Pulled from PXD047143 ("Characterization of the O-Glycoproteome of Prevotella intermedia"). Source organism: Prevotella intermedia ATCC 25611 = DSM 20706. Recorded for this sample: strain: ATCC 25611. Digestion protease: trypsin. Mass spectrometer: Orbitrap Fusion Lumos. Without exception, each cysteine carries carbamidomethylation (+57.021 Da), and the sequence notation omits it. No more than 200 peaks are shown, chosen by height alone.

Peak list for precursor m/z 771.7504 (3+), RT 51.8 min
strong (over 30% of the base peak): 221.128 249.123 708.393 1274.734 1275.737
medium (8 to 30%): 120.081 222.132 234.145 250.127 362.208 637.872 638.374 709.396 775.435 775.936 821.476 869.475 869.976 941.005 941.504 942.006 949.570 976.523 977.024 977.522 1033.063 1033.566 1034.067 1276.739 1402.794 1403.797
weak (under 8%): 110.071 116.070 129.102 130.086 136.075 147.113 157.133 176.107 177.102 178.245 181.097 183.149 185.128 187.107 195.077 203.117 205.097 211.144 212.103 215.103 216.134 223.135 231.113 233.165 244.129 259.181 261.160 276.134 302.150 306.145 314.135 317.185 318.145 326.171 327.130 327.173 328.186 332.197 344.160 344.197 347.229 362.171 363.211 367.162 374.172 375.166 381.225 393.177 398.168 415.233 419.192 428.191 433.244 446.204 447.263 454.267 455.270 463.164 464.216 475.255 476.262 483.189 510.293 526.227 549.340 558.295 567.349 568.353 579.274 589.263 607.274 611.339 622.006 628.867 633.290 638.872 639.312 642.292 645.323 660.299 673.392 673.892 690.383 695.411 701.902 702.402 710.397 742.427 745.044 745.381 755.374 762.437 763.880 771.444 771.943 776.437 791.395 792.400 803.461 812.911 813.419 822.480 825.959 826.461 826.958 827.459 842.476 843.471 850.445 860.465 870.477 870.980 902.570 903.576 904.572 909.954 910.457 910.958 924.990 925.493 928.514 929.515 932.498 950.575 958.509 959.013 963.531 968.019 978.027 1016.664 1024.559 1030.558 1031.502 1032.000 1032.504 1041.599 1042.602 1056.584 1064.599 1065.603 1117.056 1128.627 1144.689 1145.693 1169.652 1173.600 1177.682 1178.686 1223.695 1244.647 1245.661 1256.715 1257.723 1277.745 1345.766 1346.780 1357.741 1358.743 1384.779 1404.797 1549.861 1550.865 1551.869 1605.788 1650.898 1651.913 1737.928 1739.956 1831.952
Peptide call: TFLAE[+14.0157]STFGAPLDKLPTYLSK (highly likely)
Modified residues: methylation on E5; Chemical formula: C109H169N23O32; Mass error: -0.4 ppm; Explained intensity: 81%; Cleavages seen: 19 of 20; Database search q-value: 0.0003; Neutral mass: 2312.229 Da; Stretches of unproven order: T1-F2
Fragment matches: 147.113 y1 +K, 234.145 y2 +S, 347.229 y3 +L, 510.293 y4 +Y, 611.339 y5 +T, 708.393 y6 +P, 821.476 y7 +L, 949.570 y8 +K, 1064.599 y9 +D, 1177.682 y10 +L, 1274.734 y11 +P, 637.872 y11^2+, 1345.766 y12 +A, 673.392 y12^2+, 1402.794 y13 +G, 701.902 y13^2+, 1549.861 y14 +F, 775.435 y14^2+, 1650.898 y15 +T, 825.959 y15^2+, 1737.928 y16 +S, 869.475 y16^2+, 941.005 y17^2+ +E[+14.0157], 976.523 y18^2+ +A, 1033.063 y19^2+ +L, 249.123 b2 +TF, 362.208 b3 +L, 433.244 b4 +A, 129.102 y1-H2O, 130.086 y1-NH3, 216.134 y2-H2O, 690.383 y6-H2O, 803.461 y7-H2O, 1256.715 y11-H2O, 628.867 y11-H2O^2+, 1384.779 y13-H2O, 860.465 y16-H2O^2+, 932.498 y17-NH3^2+, 1024.559 y19-NH3^2+, 231.113 b2-H2O, 344.197 b3-H2O, 415.233 b4-H2O, 558.295 b5-H2O, 645.323 b6-H2O, 221.128 a2, 157.133 int LA-CO, 177.102 int FG-CO, 183.149 int PL-CO, 185.128 int LA, 187.107 int AE[+14.0157]-CO, 205.097 int FG, 211.144 int PL, 215.103 int AE[+14.0157], 233.165 int FL-CO, 244.129 int DK, 261.160 int FL, 276.134 int FGA, 306.145 int TFG, 326.171 int PLD, 328.186 int LAE[+14.0157], 332.197 int FLA, 344.160 int PTY-H2O, 362.171 int PTY, 393.177 int STFG, 454.267 int PLDK, 475.255 int FLAE[+14.0157], 567.349 int PLDKL, 120.081 imm F, 136.075 imm Y, 222.132 a2 iso1, 223.135 a2 iso2, 250.127 b2 iso1, 327.173 int PLD iso1, 363.211 b3 iso1, 455.270 int PLDK iso1, 476.262 int FLAE[+14.0157] iso1, 568.353 int PLDKL iso1, 638.374 y11^2+ iso1, 638.872 y11^2+ iso2, 673.892 y12^2+ iso1, 702.402 y13^2+ iso1, 709.396 y6 iso1, 710.397 y6 iso2, 775.936 y14^2+ iso1, 776.437 y14^2+ iso2, 822.480 y7 iso1, 826.461 y15^2+ iso1, 826.958 y15^2+ iso2, 827.459 y15^2+ iso3, 869.976 y16^2+ iso1, 870.477 y16^2+ iso2, 870.980 y16^2+ iso3, 941.504 y17^2+ iso1, 942.006 y17^2+ iso2, 950.575 y8 iso1, 977.024 y18^2+ iso1, 977.522 y18^2+ iso2, 978.027 y18^2+ iso3, 1033.566 y19^2+ iso1, 1034.067 y19^2+ iso2, 1065.603 y9 iso1, 1178.686 y10 iso1, 1257.723 y11-H2O iso1, 1275.737 y11 iso1, 1276.739 y11 iso2, 1277.745 y11 iso3, 1346.780 y12 iso1, 1403.797 y13 iso1, 1404.797 y13 iso2, 1550.865 y14 iso1, 1551.869 y14 iso2, 1651.913 y15 iso1